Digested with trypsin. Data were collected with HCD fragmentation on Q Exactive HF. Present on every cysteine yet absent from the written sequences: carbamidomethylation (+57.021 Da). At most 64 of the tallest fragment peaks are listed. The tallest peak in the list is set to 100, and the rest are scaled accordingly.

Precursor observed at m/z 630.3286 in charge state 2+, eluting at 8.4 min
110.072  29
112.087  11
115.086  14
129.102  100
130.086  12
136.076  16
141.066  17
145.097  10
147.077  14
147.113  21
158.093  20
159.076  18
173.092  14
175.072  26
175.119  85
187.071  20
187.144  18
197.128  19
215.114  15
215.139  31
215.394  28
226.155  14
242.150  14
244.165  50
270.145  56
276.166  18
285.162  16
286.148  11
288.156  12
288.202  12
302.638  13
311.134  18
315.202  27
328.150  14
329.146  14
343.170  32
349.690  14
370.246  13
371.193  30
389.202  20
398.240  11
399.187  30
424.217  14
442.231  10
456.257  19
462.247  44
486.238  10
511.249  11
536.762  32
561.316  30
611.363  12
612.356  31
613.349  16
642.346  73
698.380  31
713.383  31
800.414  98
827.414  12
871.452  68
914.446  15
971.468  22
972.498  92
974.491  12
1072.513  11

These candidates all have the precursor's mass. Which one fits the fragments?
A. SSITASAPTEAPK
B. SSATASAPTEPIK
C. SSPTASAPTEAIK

A

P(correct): 99%
Marked peaks:
- 147.113: y1
- 244.165: y2
- 315.202: y3
- 642.346: y6
- 713.383: y7
- 800.414: y8
- 871.452: y9
- 972.498: y10
- 175.072: b2
- 288.156: b3
- 389.202: b4
- 129.102: y1-H2O
- 130.086: y1-NH3
- 226.155: y2-H2O
- 270.145: b3-H2O
- 371.193: b4-H2O
- 442.231: b5-H2O
- 147.077: a2
- 328.150: int PTE
- 399.187: int APTE